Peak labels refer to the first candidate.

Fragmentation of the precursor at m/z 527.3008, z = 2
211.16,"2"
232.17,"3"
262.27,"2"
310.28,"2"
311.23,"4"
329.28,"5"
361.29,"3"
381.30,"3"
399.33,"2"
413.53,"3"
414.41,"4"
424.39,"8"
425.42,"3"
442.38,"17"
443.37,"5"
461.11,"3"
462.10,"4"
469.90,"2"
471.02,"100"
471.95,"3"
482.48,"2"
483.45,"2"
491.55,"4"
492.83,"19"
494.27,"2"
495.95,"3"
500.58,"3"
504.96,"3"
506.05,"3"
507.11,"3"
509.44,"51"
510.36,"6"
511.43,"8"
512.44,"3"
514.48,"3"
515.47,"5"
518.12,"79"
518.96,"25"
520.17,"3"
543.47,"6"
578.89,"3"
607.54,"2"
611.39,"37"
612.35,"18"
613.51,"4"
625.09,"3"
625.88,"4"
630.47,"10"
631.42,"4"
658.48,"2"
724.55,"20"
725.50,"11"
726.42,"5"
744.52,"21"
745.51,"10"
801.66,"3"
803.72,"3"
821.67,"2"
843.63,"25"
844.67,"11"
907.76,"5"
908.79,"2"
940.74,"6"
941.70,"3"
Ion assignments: 262.27 y2; 543.47 y5; 630.47 y6; 744.52 y7; 843.63 y8; 940.74 y9; 471.02 y9²⁺; 310.28 b3; 424.39 b4; 511.43 b5; 907.76 b9; 483.45 a5; 518.12 precursor-H2O²⁺; 425.42 b4 13C; 512.44 b5 13C; 631.42 y6 13C; 745.51 y7 13C; 844.67 y8 13C; 908.79 b9 13C; 941.70 y9 13C
Peptide matches:
1. LPVNSPLADK, 99%
Calculated mass: 1052.5866 Da | Precursor error: +0.4 ppm | Intensity explained: 50% | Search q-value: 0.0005 | Neutral mass: 1052.587 Da

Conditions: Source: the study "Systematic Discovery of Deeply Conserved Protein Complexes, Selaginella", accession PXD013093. Derived from Selaginella moellendorffii. Conditions of this sample: run type: fraction series; material: green tissue; extract: native protein extract, size exclusion chromatography; fraction: SEC fraction 23. Digest: trypsin. The peptides were measured on Orbitrap Fusion Lumos. Fragments were measured at unit resolution, so match them within 0.5 m/z.